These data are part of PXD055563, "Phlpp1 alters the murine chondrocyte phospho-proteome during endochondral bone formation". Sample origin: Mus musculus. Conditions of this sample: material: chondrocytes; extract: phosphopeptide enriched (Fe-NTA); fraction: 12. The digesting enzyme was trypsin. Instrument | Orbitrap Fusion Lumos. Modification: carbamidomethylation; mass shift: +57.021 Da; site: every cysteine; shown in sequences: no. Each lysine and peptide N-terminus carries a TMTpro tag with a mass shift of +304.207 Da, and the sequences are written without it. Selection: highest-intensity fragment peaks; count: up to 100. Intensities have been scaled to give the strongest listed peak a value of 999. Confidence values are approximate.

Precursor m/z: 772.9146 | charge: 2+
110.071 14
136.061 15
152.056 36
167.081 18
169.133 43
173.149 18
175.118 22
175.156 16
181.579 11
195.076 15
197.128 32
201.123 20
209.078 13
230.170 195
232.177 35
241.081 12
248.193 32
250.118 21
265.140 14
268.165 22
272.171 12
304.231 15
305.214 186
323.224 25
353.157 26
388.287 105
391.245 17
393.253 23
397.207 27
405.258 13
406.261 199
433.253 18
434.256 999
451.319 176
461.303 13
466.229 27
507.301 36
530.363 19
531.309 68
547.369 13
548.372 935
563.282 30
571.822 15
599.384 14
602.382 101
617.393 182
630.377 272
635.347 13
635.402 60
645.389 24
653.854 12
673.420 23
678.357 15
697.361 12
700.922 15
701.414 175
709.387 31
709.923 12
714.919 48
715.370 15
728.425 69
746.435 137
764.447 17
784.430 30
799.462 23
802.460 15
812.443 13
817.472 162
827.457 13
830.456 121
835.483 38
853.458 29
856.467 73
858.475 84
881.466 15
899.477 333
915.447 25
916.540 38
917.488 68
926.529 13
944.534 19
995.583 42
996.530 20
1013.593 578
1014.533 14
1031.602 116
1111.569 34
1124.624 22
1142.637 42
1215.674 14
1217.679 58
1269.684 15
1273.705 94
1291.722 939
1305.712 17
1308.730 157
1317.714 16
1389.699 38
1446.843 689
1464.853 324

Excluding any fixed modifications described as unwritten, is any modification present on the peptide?
Yes. What should be reported: phosphorylation on S6.

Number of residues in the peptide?
Residues: 8.

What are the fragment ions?
y1 +K (451.319) | y2 +P (548.372) | y3 +S(+79.97) (715.370) | y5 +AE (915.447) | y7 +PV (1111.569) | b1 +E (434.256) | b2 +P (531.309) | b3 +V (630.377) | b4 +A (701.414) | b5 +E (830.456) | y2-H2O (530.363) | y3-H3PO4 (617.393) | y3-H2O (697.361) | y4-H3PO4 (746.435) | y5-H3PO4 (817.472) | y6-H3PO4 (916.540) | y7-H3PO4 (1013.593) | y7-H3PO4^2+ (507.301) | b5-H2O (812.443) | b6-H3PO4 (899.477) | b7-H3PO4 (996.530) | a1 (406.261) | a3 (602.382) | a4 (673.420) | a5 (802.460) | int. PV-CO (169.133) | int. PV (197.128) | int. PVA (268.165) | int. PVAE (397.207) | intact tag (305.214)

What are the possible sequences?
* EPVAES(+79.97)PK [0.99]